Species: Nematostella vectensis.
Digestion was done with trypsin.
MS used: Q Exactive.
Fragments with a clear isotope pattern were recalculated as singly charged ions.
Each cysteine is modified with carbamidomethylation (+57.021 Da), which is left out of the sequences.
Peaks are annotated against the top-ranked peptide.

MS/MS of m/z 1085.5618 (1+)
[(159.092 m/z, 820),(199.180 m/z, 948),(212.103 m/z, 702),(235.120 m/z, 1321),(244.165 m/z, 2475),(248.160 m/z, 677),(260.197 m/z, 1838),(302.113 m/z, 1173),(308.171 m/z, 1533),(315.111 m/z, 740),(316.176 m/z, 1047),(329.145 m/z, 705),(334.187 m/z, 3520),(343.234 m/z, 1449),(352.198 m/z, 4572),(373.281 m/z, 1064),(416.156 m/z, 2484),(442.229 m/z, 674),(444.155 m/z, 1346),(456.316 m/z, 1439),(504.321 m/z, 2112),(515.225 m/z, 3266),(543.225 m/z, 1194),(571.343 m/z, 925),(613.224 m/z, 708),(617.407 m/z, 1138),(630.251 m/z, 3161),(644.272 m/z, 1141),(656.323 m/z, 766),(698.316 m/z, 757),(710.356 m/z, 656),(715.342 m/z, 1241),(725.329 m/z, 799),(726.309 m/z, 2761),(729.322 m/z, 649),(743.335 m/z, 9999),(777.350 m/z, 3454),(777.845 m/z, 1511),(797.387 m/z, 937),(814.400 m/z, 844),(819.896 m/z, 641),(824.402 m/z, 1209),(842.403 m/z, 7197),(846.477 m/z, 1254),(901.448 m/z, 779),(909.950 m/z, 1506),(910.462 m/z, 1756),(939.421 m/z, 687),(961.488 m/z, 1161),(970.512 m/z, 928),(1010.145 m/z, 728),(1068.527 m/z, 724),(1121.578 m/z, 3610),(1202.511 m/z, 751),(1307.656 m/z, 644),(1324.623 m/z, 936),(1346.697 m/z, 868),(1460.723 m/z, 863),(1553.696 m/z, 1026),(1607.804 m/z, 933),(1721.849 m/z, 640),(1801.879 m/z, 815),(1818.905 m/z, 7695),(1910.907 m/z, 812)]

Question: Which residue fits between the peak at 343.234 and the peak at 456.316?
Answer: Observed difference: 113.082. Matching residue: leucine or isoleucine (L/I). Residue mass: 113.084.

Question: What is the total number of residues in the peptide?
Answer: Number of residues: 9.

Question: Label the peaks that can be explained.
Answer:
244.17  y2 +PK
343.23  y3 +V
456.32  y4 +L
571.34  y5 +D
302.11  b2 +DW
416.16  b3 +N
515.23  b4 +V
630.25  b5 +D
743.34  b6 +L
842.40  b7 +V
613.22  b5-NH3
725.33  b6-H2O
726.31  b6-NH3
715.34  a6
1068.53  p-NH3
329.15  internal NVD
442.23  internal NVDL
159.09  imm(W)

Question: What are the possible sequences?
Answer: DWNVDLVPK
Match confidence: 99%

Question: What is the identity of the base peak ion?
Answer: The ion observed at m/z 743.335 is b6. It represents the first 6 residues (DWNVDL), charge 1+.

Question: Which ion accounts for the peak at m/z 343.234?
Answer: Assignment for m/z 343.234: y3, i.e. the last 3 residues (VPK), charge 1+.

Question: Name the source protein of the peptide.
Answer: Rab GDP dissociation inhibitor (NEMVEDRAFT_v1g163393, A7RW44), residues 74 to 82.